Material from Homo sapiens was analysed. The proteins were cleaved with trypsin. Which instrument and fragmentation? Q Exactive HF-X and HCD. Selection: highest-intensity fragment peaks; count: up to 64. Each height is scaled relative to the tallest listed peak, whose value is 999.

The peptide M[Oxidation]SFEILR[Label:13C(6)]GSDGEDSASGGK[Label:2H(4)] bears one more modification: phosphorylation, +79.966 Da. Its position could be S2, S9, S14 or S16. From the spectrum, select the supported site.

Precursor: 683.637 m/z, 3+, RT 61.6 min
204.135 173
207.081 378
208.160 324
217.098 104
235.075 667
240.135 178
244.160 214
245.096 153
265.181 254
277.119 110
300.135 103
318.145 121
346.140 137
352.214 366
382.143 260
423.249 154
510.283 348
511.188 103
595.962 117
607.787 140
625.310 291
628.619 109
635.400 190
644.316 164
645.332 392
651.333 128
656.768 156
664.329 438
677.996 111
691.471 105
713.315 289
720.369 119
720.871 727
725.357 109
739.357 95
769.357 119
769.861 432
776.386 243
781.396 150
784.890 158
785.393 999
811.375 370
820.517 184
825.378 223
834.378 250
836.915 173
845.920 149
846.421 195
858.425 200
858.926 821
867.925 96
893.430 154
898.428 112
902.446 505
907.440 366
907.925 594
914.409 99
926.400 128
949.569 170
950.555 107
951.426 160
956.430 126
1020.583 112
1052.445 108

With the modification at S9, the peptide reads M[Oxidation]SFEILR[Label:13C(6)]GS[Phospho]DGEDSASGGK[Label:2H(4)]. A modification at S9 accounts for y6 at 510.283, y7 at 625.310 and y9 at 811.375, whereas one at S14 does not. The modification must be on S9, not on S2, to fit b2 at 235.075, y15++ at 769.861 and y17++ at 907.925. Compatible with y4 at 352.214, y6 at 510.283 and y9 at 811.375: S9. Not compatible: S16.

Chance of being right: 0.99
Matched peaks:
207.081 a2
208.160 y2
235.075 b2
265.181 y3
277.119 int(FE)
318.145 b3-CH4SO
352.214 y4
382.143 b3
423.249 y5
510.283 y6
511.188 b4
607.787 y13-H3PO4++
625.310 y7
656.768 y13++
664.329 y14-H3PO4++
713.315 y14++
720.871 y15-H3PO4++
769.861 y15++
785.393 y16-H3PO4++
811.375 y9
825.378 y16-H2O++
834.378 y16++
858.926 y17-H3PO4++
902.446 y18-H3PO4++
907.925 y17++
926.400 y10
951.426 y18++
1052.445 y12-H3PO4